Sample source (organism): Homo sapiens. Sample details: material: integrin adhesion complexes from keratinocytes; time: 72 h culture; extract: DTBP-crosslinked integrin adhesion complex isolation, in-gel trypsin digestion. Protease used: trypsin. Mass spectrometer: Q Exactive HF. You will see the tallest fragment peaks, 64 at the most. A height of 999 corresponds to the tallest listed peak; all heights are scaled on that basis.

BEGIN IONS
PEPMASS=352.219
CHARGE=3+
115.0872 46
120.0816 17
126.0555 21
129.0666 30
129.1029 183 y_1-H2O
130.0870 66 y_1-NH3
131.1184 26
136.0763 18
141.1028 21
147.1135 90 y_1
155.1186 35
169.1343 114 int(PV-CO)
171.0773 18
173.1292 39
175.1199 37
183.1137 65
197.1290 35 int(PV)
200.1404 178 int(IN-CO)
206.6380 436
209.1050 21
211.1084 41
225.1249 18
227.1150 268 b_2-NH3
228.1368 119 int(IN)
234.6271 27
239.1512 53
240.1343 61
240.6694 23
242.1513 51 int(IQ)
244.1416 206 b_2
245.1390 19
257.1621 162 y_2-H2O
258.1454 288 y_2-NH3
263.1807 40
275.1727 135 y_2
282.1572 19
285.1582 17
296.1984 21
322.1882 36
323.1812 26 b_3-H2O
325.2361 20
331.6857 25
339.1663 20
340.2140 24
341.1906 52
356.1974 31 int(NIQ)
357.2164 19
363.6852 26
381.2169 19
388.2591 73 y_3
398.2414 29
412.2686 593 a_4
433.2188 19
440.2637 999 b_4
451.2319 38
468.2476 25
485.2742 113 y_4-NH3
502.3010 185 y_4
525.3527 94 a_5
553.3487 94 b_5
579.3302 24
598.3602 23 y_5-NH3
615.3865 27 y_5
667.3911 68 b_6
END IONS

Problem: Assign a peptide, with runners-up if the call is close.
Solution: {"SRPVINIQK": "99%"}

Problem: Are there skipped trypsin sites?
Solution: Count: 0.